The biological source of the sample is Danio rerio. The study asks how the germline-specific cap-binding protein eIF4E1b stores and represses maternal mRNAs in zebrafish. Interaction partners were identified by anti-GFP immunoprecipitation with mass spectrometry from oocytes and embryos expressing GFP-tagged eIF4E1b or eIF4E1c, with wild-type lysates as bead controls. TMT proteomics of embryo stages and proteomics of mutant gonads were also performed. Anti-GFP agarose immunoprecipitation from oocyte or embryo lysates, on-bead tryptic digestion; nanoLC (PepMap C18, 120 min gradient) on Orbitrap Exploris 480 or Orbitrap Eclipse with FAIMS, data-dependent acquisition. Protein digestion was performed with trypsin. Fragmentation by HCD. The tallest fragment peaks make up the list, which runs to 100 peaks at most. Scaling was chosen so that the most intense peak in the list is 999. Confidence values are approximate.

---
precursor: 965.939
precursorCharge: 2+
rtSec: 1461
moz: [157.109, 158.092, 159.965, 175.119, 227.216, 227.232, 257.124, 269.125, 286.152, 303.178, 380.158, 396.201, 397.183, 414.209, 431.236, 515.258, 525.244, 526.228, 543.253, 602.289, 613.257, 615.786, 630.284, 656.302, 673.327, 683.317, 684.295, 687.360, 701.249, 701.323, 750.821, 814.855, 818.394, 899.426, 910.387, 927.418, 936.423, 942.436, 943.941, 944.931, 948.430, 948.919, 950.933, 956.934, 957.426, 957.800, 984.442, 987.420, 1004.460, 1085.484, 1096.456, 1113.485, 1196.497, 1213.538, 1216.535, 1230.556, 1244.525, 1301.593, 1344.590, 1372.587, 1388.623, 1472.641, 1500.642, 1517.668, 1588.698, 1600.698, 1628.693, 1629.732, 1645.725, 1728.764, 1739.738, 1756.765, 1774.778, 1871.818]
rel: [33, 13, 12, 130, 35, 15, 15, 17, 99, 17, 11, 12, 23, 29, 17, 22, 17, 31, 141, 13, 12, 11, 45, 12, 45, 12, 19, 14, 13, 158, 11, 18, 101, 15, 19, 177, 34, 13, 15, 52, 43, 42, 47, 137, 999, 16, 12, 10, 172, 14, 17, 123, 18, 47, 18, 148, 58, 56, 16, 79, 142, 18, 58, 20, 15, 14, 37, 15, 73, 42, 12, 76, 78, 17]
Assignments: p-NH3++ at 957.43, b_9 at 927.42, y_8 at 1004.46, b_7 at 701.32, y_10 at 1230.56, y_12 at 1388.62, b_5 at 543.25, p-H2O++ at 956.93, y_1 at 175.12, b_11 at 1113.49, y_6 at 818.39, b_2 at 286.15, b_13 at 1372.59, y_16 at 1774.78, b_16 at 1756.77, y_15 at 1645.73, b_12 at 1244.53, b_14 at 1500.64, y_11 at 1301.59, y_10-NH3 at 1213.54, a_7 at 673.33, b_6 at 630.28, a_16 at 1728.76, b_15 at 1628.69, y_1-H2O at 157.11, b_5-NH3 at 526.23, b_4 at 414.21, b_4-NH3 at 397.18, a_5 at 515.26, y_13 at 1517.67, b_9-NH3 at 910.39, b_7-NH3 at 684.30, a_14 at 1472.64, a_12 at 1216.54, b_15++ at 814.86, b_11-NH3 at 1096.46, y_2 at 303.18, y_3 at 431.24, b_5-H2O at 525.24, b_2-NH3 at 269.13, a_13 at 1344.59, int QQ at 257.12, y_14 at 1588.70, a_9 at 899.43, y_5 at 687.36, a_11 at 1085.48, a_15 at 1600.70, y_1-NH3 at 158.09, a_6 at 602.29, b_4-H2O at 396.20, b_16-NH3 at 1739.74, b_7-H2O at 683.32, b_10 at 984.44, b_6-NH3 at 613.26, b_14++ at 750.82, y_10++ at 615.79
Proposed peptide: REGAESAPEGEMQQQQR
Reliability: 99%
Mods: none
Molecular formula: C75H123N27O31S
Calculated monoisotopic mass: 1929.8599 Da
Share of listed intensity explained: 90%
Bonds covered: 15 of 16
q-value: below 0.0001
Protein match: Y-box-binding protein 1 (ybx1, B5DE31)
Location: 154-170
Organism: Danio rerio